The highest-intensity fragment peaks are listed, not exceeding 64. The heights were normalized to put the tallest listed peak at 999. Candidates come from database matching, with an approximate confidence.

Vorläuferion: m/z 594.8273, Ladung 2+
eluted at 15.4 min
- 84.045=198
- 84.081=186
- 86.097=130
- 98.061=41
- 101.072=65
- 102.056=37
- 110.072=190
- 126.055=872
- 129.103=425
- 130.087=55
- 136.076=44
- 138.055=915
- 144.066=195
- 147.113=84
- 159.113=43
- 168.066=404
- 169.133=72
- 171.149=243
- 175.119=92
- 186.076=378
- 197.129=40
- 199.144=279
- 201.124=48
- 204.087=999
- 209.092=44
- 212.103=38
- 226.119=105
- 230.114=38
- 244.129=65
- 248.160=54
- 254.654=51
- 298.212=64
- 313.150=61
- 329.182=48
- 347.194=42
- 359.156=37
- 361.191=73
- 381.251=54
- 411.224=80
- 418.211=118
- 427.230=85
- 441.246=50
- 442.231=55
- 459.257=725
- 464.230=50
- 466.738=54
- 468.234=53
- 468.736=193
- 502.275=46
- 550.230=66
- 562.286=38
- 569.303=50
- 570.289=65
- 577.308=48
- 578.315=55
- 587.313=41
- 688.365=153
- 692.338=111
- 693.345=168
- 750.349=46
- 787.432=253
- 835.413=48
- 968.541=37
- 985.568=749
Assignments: y1 +K 147.113, y2 +T 248.160, y4 +PN 459.257, y5 +Q 587.313, y6 +T 688.365, y7 +V 787.432, b2 +VV 199.144, b3 +V 298.212, y1-H2O 129.103, y1-NH3 130.087, y4-H2O 441.246, y4-NH3 442.231, y5-H2O 569.303, y5-NH3 570.289, b4-H2O 381.251, a2 171.149, ox HexNAc fragment 138.055, ox HexNAc fragment 144.066, ox HexNAc-2H2O 168.066, ox HexNAc-H2O 186.076, ox HexNAc 204.087, Y0 985.568, internal VT 201.124, internal PN 212.103, internal QP 226.119, internal TQ 230.114, internal PNT 313.150, internal VTQ 329.182, Imm-Q-NH3 84.045, Imm-K-NH3 84.081, Imm-Q 101.072
What it could be: {"VVVTQPNTK plus O-linked sugar of composition HexNAc1 (+203.079 Da), site not determined": "strong, 90%"}
Neutral mass: 1187.640 Da

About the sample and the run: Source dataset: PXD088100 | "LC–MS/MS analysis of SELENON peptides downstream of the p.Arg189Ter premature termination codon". The sample derives from Homo sapiens. Experimental condition: strain: HEK293; material: cultured cells; genotype: expressing wild-type SELENON (FLAG-tagged); treatment: sodium selenite; dose: 1 µM; extract: FLAG immunoprecipitation, gel-separated. The peptides come from proteins digested with trypsin. Precursors were fragmented using HCD; instrument: Q Exactive.